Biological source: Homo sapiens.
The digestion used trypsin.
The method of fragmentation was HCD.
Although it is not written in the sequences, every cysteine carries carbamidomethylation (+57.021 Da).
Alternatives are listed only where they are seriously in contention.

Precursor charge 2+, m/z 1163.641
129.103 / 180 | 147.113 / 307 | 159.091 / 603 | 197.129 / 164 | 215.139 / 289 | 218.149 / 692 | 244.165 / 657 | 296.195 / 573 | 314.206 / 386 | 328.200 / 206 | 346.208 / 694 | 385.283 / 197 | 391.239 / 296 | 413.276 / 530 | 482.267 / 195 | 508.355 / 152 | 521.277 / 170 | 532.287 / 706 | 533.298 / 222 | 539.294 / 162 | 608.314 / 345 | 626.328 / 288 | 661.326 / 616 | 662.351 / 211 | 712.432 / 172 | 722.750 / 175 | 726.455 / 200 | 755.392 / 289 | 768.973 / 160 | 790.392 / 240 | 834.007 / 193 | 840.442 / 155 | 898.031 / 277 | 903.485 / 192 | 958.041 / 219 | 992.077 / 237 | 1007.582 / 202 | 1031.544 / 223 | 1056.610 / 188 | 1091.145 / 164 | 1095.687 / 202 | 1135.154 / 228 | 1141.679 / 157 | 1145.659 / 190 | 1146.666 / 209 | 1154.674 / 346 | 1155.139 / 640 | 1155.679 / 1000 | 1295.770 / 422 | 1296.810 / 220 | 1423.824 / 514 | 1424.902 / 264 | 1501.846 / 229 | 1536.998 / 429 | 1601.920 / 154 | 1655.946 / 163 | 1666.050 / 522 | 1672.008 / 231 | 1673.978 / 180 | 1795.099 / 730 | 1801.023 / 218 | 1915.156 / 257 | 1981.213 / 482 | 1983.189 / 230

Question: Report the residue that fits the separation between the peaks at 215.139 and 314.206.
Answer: For a gap of 99.067, the match is valine (V), with residue mass 99.068.

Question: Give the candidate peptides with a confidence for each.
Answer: LTVVLEAVNRSLQLEEWQAK
Match confidence: confident

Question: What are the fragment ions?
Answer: 129.103 -> y1-18; 147.113 -> y1; 159.091 -> Imm-W; 197.129 -> b2-18; 215.139 -> b2; 218.149 -> y2; 296.195 -> b3-18; 314.206 -> b3; 328.200 -> y3-18; 346.208 -> y3; 385.283 -> a4; 413.276 -> b4; 508.355 -> b5-18; 532.287 -> y4; 661.326 -> y5; 1155.139 -> precursor-17^2+; 1295.770 -> b12; 1423.824 -> b13

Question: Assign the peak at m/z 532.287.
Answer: Assignment for m/z 532.287: y4, i.e. the last 4 residues (WQAK), charge 1+.